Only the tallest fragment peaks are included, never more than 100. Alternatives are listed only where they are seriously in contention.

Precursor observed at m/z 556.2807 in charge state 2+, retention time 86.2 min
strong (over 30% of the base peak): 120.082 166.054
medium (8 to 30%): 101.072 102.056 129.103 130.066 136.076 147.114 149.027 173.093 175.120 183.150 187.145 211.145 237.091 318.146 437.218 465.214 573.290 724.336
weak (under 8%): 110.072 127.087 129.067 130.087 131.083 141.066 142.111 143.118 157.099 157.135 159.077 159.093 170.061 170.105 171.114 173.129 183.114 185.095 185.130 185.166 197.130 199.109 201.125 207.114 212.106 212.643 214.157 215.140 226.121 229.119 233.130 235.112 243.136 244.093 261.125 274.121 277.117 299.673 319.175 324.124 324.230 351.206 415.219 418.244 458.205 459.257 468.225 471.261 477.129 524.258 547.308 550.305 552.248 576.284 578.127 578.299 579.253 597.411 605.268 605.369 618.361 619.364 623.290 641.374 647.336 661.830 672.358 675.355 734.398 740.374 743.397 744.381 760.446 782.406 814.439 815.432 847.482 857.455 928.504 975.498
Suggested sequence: ALHDEGADRK
Probability: 0.90
Also possible: none in contention
Modifications: none | Molecular formula: C45H74N16O17 | Theoretical neutral mass: 1110.5418 Da | Precursor error: +4.5 ppm | Share of listed intensity explained: 12% | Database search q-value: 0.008 | From protein: Homeobox protein Hox-A6 (HOXA6, P31267) | Species: Homo sapiens | Observed mass: 1110.547 Da | Residues the ladder does not order: A1-L2, H3-D4, E5-G6, D8-R9
Explained peaks:
ion	m/z
y1	147.114
y3	418.244
y6	675.355
b2	185.130
b4	437.218
b6	623.290
y1-H2O	129.103
y1-NH3	130.087
b6-H2O	605.268
a2	157.135
imm E	102.056
imm H	110.072

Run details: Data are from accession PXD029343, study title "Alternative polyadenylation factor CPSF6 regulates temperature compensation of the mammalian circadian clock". The sample material stems from Homo sapiens. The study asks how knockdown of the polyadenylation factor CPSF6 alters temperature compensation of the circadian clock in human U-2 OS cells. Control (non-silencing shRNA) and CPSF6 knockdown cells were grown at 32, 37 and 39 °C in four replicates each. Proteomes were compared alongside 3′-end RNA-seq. Conditions of this sample: strain: U-2 OS; material: cells. The digestion used trypsin. For these measurements the instrument was Q Exactive HF and fragmentation was done by HCD.